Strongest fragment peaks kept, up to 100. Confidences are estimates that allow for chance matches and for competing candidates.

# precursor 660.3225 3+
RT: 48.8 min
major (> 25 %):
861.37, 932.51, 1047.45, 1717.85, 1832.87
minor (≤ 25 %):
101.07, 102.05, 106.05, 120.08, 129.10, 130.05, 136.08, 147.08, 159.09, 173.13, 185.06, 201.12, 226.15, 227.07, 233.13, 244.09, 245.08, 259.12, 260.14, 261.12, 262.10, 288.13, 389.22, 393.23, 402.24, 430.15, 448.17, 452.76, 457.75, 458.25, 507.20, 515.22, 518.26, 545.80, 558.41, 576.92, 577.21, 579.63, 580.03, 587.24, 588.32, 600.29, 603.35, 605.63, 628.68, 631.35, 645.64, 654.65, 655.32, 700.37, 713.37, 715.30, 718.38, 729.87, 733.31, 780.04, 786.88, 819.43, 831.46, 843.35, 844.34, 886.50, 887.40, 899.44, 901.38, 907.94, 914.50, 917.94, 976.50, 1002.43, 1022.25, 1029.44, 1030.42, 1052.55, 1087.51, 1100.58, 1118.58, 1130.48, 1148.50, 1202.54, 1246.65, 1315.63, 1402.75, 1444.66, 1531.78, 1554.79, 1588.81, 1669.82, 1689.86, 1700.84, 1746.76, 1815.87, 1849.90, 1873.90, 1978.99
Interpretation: YPKEISLTWQREGEDQ
Estimated confidence: 0.99
Molecular formula: C87H131N23O30
Calculated monoisotopic mass: 1977.9432 Da
Error: +1.2 ppm
Backbone bonds with an ion: 15 of 15
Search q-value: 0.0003
Observed mass: 1977.946 Da
Order taken from the database: none
Ions assigned: [(1832.87, "b15+"), (1717.85, "b14+"), (1047.45, "y8+"), (932.51, "b8+"), (861.37, "y7+"), (733.31, "y6+"), (147.08, "y1+"), (1531.78, "b12+"), (831.46, "b7+"), (1815.87, "y15+"), (1402.75, "b11+"), (262.10, "y2+"), (159.09, "immonium W"), (1588.81, "b13+"), (1148.50, "y9+"), (718.38, "b6+"), (844.34, "y7-NH3+"), (715.30, "y6-H2O+"), (1700.84, "b14-NH3+"), (136.08, "immonium Y"), (1030.42, "y8-NH3+"), (914.50, "b8-H2O+"), (130.05, "y1-NH3+"), (1100.58, "b9-H2O+"), (245.08, "y2-NH3+"), (631.35, "b5+"), (843.35, "y7-H2O+"), (1689.86, "a14+"), (1118.58, "b9+"), (518.26, "b4+"), (700.37, "b6-H2O+"), (244.09, "y2-H2O+"), (1029.44, "y8-H2O+"), (907.94, "b15-H2O++"), (1246.65, "b10+"), (261.12, "b2+"), (389.22, "b3+"), (226.15, "int(PK)"), (577.21, "y5+"), (101.07, "immonium Q"), (1130.48, "y9-H2O+"), (288.13, "int(TW)"), (233.13, "a2+"), (457.75, "b8-H2O++"), (1444.66, "y12-NH3+"), (260.14, "int(TW-CO)"), (448.17, "y4+"), (102.05, "immonium E"), (600.29, "int(WQRE)"), (899.44, "y15-H2O++"), (603.35, "a5+"), (201.12, "int(IS)"), (430.15, "y4-H2O+"), (515.22, "y8-H2O++"), (173.13, "int(IS-CO)")]

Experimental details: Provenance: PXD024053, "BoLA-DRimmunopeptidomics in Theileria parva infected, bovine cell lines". The sample material stems from Bos taurus. The analysis was done without digesting the sample with a protease.